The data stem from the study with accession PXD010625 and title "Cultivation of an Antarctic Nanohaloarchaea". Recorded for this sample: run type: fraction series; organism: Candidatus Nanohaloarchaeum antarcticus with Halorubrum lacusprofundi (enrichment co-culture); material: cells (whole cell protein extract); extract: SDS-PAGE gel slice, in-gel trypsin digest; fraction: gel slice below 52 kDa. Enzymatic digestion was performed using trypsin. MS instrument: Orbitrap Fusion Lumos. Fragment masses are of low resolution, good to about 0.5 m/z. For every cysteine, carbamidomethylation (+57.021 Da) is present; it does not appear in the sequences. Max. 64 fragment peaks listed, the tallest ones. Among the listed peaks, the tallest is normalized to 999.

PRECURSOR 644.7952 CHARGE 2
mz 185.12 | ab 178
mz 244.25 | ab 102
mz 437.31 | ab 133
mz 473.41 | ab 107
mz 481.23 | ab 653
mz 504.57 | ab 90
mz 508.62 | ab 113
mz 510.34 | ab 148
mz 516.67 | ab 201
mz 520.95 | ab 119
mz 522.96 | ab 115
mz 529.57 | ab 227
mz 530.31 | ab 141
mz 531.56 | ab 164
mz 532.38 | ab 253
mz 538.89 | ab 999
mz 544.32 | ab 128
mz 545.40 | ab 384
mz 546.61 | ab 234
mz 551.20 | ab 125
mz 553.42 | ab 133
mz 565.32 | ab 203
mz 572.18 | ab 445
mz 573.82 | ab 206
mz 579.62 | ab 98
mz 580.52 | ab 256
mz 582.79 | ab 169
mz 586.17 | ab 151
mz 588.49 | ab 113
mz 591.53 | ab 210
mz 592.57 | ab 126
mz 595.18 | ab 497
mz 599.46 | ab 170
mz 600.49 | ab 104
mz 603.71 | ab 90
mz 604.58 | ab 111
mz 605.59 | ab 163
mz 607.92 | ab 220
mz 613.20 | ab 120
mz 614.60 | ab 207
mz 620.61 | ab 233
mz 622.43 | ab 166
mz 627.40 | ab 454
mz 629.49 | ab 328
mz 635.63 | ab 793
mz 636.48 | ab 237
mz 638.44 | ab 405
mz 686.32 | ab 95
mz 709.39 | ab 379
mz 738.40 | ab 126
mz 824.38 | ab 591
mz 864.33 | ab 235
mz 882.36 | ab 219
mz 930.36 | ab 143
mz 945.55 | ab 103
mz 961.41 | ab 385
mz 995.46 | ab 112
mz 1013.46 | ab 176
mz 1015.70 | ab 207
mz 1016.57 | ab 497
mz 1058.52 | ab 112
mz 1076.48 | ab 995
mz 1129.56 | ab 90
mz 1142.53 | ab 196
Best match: VIDHDSAGSMEK - firm, 99%
Molecular formula: C52H85N15O21S
Error: -0.5 ppm
Intensity explained: 44%
Backbone bonds with an ion: 10 of 11
Labelled peaks: 185.12 a2, 437.31 a4, 481.23 y9^2+, 538.89 y10^2+, 551.20 y5, 595.18 y11^2+, 622.43 y6, 635.63 precursor-18^2+, 709.39 y7, 738.40 b7, 824.38 y8, 864.33 b9-18, 882.36 b9, 961.41 y9, 995.46 b10-18, 1013.46 b10, 1076.48 y10, 1142.53 b11